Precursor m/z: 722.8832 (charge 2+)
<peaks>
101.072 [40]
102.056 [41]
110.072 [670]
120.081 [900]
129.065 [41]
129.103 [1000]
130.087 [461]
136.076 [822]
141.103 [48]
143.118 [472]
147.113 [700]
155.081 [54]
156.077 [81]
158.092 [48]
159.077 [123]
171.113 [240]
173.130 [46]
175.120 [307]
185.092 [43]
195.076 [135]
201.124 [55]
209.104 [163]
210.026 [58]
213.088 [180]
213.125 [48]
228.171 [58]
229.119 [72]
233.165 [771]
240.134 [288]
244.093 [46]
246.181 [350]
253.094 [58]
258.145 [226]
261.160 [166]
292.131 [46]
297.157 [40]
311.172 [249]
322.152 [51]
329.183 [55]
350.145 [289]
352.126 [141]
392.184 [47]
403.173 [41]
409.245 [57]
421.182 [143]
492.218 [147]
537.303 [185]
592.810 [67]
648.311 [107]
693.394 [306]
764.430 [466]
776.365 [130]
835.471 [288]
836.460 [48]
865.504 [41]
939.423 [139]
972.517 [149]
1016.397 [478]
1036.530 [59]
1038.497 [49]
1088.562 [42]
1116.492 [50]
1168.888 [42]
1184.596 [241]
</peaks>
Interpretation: LFPDHAAGVGAYVK
Certainty: 99%
Calculated monoisotopic mass: 1443.7510 Da; Precursor mass error: +0.6 ppm; Matched intensity: 68%; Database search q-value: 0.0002; Organism: Sordaria macrospora; Neutral mass: 1443.752 Da
Peaks accounted for: int. AG-CO 101.072, immonium H 110.072, immonium F 120.081, int. AG 129.065, y1-H2O 129.103, y1-NH3 130.087, immonium Y 136.076, y1 147.113, int. PD-CO 185.092, int. HA 209.104, int. PD 213.088, y2-H2O 228.171, a2 233.165, y2 246.181, int. DH 253.094, b2 261.160, int. GAY 292.131, int. PDH 350.145, y3 409.245, int. PDHA 421.182, int. PDHAA 492.218, y5 537.303, y12(2+) 592.810, y7 693.394, y8 764.430, y9 835.471, y10 972.517, b11 1036.530, y12 1184.596

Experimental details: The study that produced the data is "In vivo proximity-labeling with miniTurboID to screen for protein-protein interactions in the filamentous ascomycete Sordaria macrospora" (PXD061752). The sample is from Sordaria macrospora. Experimental condition: material: mycelium, biotin affinity-enriched proteins; medium: Biomalt maize medium. Proteins were digested with trypsin. The spectra were recorded on Q Exactive HF. Fragments with a clear isotope pattern were recalculated as singly charged ions.